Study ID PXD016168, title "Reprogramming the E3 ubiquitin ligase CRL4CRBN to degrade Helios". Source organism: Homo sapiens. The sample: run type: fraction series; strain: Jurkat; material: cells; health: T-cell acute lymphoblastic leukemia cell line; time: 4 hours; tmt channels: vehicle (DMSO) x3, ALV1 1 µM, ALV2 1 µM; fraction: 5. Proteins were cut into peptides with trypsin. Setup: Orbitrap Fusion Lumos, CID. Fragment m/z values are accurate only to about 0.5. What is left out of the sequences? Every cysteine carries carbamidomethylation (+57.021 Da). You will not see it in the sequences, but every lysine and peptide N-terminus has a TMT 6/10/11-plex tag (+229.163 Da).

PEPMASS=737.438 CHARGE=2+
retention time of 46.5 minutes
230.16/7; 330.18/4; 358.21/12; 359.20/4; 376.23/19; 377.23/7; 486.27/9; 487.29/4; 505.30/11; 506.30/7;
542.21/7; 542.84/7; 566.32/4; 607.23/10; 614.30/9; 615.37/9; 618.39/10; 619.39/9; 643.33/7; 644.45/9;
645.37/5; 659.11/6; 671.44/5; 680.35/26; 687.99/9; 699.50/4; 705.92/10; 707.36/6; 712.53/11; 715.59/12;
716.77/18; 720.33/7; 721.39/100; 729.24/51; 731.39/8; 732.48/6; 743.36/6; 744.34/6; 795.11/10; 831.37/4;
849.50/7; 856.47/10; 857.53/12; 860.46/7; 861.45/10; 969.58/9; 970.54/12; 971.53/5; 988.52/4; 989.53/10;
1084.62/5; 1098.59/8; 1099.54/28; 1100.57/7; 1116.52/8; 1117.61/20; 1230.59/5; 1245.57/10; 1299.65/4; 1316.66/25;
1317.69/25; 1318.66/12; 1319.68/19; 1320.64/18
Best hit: QQQELLEK, 99%
PTMs: only the fixed ones; Elemental formula: C59[13C]8H114N14[15N]2O20; Matched intensity: 31%; Bonds covered: 7 of 7; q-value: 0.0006; Organism: Homo sapiens; Observed mass: 1472.861 Da; Order not shown by the fragments: none
Peak labels:
230.16/7 <unassigned>; 330.18/4 <a1+>; 358.21/12 <b1+>; 359.20/4 <unassigned>; 376.23/19 <y1+>; 377.23/7 <y1+ iso1>; 486.27/9 <b2+>; 487.29/4 <unassigned>; 505.30/11 <y2+>; 506.30/7 <unassigned>;
542.21/7 <unassigned>; 542.84/7 <unassigned>; 566.32/4 <unassigned>; 607.23/10 <unassigned>; 614.30/9 <b3+>; 615.37/9 <unassigned>; 618.39/10 <y3+>; 619.39/9 <unassigned>; 643.33/7 <unassigned>; 644.45/9 <unassigned>;
645.37/5 <unassigned>; 659.11/6 <unassigned>; 671.44/5 <unassigned>; 680.35/26 <unassigned>; 687.99/9 <unassigned>; 699.50/4 <unassigned>; 705.92/10 <unassigned>; 707.36/6 <unassigned>; 712.53/11 <unassigned>; 715.59/12 <unassigned>;
716.77/18 <unassigned>; 720.33/7 <unassigned>; 721.39/100 <unassigned>; 729.24/51 <p-NH3++>; 731.39/8 <y4+>; 732.48/6 <unassigned>; 743.36/6 <b4+>; 744.34/6 <unassigned>; 795.11/10 <unassigned>; 831.37/4 <unassigned>;
849.50/7 <unassigned>; 856.47/10 <b5+>; 857.53/12 <unassigned>; 860.46/7 <y5+>; 861.45/10 <unassigned>; 969.58/9 <b6+>; 970.54/12 <y6-H2O+>; 971.53/5 <unassigned>; 988.52/4 <y6+>; 989.53/10 <unassigned>;
1084.62/5 <unassigned>; 1098.59/8 <unassigned>; 1099.54/28 <y7-NH3+>; 1100.57/7 <y7-NH3+ iso1>; 1116.52/8 <y7+>; 1117.61/20 <unassigned>; 1230.59/5 <unassigned>; 1245.57/10 <unassigned>; 1299.65/4 <unassigned>; 1316.66/25 <unassigned>;
1317.69/25 <unassigned>; 1318.66/12 <unassigned>; 1319.68/19 <unassigned>; 1320.64/18 <unassigned>